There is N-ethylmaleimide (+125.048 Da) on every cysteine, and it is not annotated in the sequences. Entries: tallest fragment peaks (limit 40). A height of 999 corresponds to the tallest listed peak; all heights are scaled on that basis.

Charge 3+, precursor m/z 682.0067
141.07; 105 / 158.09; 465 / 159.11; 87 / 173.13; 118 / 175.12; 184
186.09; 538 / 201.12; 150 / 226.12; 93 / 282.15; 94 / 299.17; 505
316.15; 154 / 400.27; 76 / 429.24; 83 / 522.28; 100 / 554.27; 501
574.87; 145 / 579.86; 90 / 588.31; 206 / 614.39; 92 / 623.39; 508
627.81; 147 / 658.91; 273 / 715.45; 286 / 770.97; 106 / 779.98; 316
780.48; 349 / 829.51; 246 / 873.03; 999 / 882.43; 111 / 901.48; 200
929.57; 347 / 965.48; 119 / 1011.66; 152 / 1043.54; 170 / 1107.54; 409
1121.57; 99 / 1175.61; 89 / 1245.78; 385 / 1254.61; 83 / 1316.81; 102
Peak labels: 175.12 y1 +R, 882.43 y6, 1107.54 y8 +PQ, 554.27 y8++, 1254.61 y9 +F, 627.81 y9++, 201.12 b2 +LS, 158.09 y1-NH3, 1043.54 y8-CH4SO, 522.28 y8-CH4SO++, 173.13 a2
Proposed sequence: LSQNFSLFPQFM[Oxidation]YHLR
Confidence in the match: good
Modified residues: oxidation on M12
Matched intensity: 26%
Backbone bonds with an ion: 5 of 15
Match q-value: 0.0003
Protein match: Protein transport protein SEC23 (Sec23, A0A0B4K5Z8)
Protein positions: 578-593
Probable co-eluting peptide: NAISVEIAPHGLLQAILKR/3 at m/z 681.74, with 186.09 b2, 299.17 b3, 1011.66 y9, 1245.78 y11, 1316.81 y12

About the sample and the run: The sample was sourced from Drosophila melanogaster. Recorded for this sample: strain: S2R+; material: cells; genotype: control knockdown (lacZ dsRNA). The peptides result from digestion with trypsin. Fragment spectra were generated by HCD and measured on Q Exactive Plus.